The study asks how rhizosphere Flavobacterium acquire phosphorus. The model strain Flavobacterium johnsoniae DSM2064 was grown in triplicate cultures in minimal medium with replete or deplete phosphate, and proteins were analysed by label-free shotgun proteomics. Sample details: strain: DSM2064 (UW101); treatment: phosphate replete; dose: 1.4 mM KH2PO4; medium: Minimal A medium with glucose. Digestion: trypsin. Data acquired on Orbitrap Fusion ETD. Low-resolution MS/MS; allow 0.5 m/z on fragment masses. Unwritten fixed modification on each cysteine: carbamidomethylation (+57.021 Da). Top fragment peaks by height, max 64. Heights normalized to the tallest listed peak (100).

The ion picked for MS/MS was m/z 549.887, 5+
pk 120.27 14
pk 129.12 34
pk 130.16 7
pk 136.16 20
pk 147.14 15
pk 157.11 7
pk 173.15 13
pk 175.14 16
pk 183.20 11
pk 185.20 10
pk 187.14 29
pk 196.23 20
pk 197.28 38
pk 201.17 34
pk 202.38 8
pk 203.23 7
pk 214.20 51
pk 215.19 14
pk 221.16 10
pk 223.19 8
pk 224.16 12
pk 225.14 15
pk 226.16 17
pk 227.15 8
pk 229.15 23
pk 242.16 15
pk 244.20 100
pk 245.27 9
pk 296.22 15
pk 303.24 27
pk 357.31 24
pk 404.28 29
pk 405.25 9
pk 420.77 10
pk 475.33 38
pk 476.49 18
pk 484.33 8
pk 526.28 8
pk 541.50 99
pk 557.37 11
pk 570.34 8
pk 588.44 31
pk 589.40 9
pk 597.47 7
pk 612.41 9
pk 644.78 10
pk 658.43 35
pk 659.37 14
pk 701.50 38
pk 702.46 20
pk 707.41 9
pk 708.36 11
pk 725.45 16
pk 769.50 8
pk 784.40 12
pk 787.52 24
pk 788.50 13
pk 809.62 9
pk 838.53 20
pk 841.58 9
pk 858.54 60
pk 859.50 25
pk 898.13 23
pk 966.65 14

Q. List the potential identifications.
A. LDVTDKDNKVTEYSADHIIIATGAR, probability 99%

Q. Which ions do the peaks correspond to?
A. [(175.14, "y1"), (303.24, "y3"), (404.28, "y4"), (475.33, "y5"), (588.44, "y6"), (701.50, "y7"), (809.62, "y15(2+)"), (229.15, "b2"), (787.52, "b7"), (898.13, "b16(2+)"), (966.65, "b17(2+)"), (157.11, "y1-H2O"), (526.28, "b5-H2O"), (769.50, "b7-H2O"), (201.17, "a2"), (136.16, "Y immonium"), (405.25, "y4 iso1"), (589.40, "y6 iso1"), (702.46, "y7 iso1"), (788.50, "b7 iso1")]